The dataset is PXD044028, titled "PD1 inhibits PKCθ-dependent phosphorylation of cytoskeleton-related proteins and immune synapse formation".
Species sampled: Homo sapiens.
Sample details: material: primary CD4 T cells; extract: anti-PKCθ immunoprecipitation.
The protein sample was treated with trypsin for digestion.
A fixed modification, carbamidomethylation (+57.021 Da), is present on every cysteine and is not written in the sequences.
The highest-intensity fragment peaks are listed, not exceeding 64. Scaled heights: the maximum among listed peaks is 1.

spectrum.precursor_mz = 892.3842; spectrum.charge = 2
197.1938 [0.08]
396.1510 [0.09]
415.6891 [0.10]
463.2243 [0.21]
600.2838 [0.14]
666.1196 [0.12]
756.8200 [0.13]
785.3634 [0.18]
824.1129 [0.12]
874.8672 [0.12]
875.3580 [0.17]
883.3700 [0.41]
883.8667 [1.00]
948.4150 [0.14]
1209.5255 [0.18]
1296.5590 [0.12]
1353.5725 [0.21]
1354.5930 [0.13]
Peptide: QGSSAGSSSSYGQHGSGSR (0.90)
PTMs: none | Monoisotopic mass: 1782.7517 Da | Mass error: +1.2 ppm | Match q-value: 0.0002 | Taxon: Homo sapiens | Neutral mass: 1782.754 Da | Order taken from the database: Q1-A5, G12-Q13, G15-R19
Peak identities: 463.2243 = y5, 600.2838 = y6, 785.3634 = y8, 883.3700 = p-H2O++, 883.8667 = p-NH3++, 948.4150 = y9, 1209.5255 = y12, 1296.5590 = y13, 1353.5725 = y14